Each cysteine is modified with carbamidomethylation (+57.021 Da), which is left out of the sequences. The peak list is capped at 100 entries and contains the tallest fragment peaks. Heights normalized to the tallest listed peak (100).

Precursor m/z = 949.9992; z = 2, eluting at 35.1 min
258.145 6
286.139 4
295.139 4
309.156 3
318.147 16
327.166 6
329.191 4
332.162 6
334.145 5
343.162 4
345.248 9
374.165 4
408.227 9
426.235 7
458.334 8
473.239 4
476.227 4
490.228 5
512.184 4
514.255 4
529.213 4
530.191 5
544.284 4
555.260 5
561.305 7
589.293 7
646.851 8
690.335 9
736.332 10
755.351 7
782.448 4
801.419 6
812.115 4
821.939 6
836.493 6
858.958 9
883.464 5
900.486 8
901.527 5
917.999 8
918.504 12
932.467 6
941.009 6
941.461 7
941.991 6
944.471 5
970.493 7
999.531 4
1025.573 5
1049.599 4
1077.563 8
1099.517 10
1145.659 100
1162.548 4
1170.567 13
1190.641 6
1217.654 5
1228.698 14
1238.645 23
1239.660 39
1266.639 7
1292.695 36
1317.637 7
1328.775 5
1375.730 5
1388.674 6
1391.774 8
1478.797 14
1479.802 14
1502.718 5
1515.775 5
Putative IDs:
- GSIYSVM(ox)PFENSLLVVK - secure
Molecular formula: C87H139N19O26S
Calculated mass: 1897.9859 Da
Precursor error: -1.1 ppm
Matched intensity: 42%
Backbone bonds with an ion: 7 of 16
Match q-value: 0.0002
Protein match: 5'-nucleotidase family protein (MXAN_2470, Q1D9I3)
Taxon: Myxococcus xanthus
Neutral mass: 1897.984 Da
Order not fixed by the main ion series: G1-I3, P8-L13, V15-K17
Annotated peaks: y3 = 345.25 | y4 = 458.33 | y10 = 1145.66 | y11 = 1292.70 | y11 2+ = 646.85 | y12 = 1391.77 | y13 = 1478.80 | b3 = 258.15 | y11-CH4SO = 1228.70 | b5-H2O = 490.23 | b6-H2O = 589.29 | b7-H2O = 736.33 | prec-CH4SO 2+ = 918.00 | SVM(ox) internal = 334.15 | prec-CH4SO 2+ iso1 = 918.50 | y13 iso1 = 1479.80

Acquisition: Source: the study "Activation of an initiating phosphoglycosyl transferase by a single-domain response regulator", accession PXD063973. The sample under study is from Myxococcus xanthus DK 1622. Experimental condition: strain: DK1622 background; material: cells. Proteins were digested with trypsin. MS2 spectra: HCD, acquired on Orbitrap Exploris 480.